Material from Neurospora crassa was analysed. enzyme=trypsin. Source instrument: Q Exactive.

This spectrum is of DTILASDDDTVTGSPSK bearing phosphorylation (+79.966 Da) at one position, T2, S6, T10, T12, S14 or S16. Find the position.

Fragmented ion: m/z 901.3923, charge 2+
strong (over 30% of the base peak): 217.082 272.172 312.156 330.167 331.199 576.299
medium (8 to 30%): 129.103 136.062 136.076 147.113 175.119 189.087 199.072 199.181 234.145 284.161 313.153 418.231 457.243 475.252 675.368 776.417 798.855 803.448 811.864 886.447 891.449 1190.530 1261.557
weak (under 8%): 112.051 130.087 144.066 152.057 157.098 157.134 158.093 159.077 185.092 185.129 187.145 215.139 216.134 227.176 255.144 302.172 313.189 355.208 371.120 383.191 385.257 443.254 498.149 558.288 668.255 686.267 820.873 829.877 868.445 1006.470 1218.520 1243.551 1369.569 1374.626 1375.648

The evidence from b2 at 217.082, b3 at 330.167 and b4 at 443.254 fits S6 and not T2. The evidence from y8 at 776.417, y9 at 891.449 and y10 at 1006.470 fits S6 and not T10. Judged by y6 at 576.299, y7 at 675.368 and y8 at 776.417, the fit is to S6 and not to T12. The site of modification is S6; the peptide is DTILAS[+79.9663]DDDTVTGSPSK.

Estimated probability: 99%
Labelled peaks:
y1	147.113
y2	234.145
y3	331.199
y4	418.231
y5	475.252
y6	576.299
y7	675.368
y8	776.417
y9	891.449
y10	1006.470
b2	217.082
b3	330.167
b4	443.254
y1-H2O	129.103
y1-NH3	130.087
y2-H2O	216.134
y3-H2O	313.189
y5-H2O	457.243
y6-H2O	558.288
y12-H3PO4	1190.530
y13-H3PO4	1261.557
b2-H2O	199.072
b3-H2O	312.156
a2	189.087
a3	302.172
internal-SP-CO	157.098
internal-LA-CO	157.134
internal-TG	159.077
internal-SP	185.092
internal-LA	185.129
internal-TI-CO	187.145
internal-IL-CO	199.181
internal-TI	215.139
internal-IL	227.176